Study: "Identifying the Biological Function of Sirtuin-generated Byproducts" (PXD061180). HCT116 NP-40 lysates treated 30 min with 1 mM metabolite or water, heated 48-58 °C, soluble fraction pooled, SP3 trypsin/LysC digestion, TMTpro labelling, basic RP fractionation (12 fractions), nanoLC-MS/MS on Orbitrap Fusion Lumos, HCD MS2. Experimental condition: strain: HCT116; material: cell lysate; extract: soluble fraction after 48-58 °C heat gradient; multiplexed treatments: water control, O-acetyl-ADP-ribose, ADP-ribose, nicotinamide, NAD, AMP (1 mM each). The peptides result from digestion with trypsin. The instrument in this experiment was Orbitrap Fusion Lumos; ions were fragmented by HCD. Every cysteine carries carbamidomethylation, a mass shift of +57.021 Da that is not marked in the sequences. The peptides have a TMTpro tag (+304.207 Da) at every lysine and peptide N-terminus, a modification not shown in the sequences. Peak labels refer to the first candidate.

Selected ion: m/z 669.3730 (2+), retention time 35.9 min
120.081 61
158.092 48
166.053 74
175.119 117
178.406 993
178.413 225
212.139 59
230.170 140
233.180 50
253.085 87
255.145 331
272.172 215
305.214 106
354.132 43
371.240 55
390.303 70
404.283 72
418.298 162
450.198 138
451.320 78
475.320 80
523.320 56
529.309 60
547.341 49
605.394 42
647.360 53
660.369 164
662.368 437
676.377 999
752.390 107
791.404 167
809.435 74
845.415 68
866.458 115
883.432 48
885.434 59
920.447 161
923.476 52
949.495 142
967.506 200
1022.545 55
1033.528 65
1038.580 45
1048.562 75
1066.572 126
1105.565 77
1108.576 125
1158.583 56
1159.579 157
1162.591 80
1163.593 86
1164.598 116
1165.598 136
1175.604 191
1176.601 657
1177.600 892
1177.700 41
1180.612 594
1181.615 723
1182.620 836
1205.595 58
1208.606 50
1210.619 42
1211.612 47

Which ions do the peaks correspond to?
ion	m/z
y(1) +R	175.119
y(2) +P	272.172
y(3) +V	371.240
y(5) +GT	529.309
y(6) +F	676.377
y(7) +D	791.404
y(8) +E	920.447
b(1) +I	418.298
b(2) +E	547.341
b(3) +D	662.368
b(4) +F	809.435
b(5) +G	866.458
b(6) +T	967.506
b(7) +V	1066.572
y(1)-NH3	158.092
y(2)-NH3	255.145
b(6)-H2O	949.495
b(7)-H2O	1048.562
a(1)	390.303
a(7)	1038.580
precursor-H2O 2+	660.369
immonium F	120.081
cleaved tag	305.214

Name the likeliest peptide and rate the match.
IEDFGTVPR [99%]

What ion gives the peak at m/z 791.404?
The m/z 791.404 peak is y(7), meaning the last 7 residues (DFGTVPR), charge 1+.

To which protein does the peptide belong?
Cell growth regulator with RING finger domain protein 1 (CGRRF1, Q99675), residues 160 to 168.

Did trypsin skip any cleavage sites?
Count: 0.

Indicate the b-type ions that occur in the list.
b1, b2, b3, b4, b5, b6 and b7.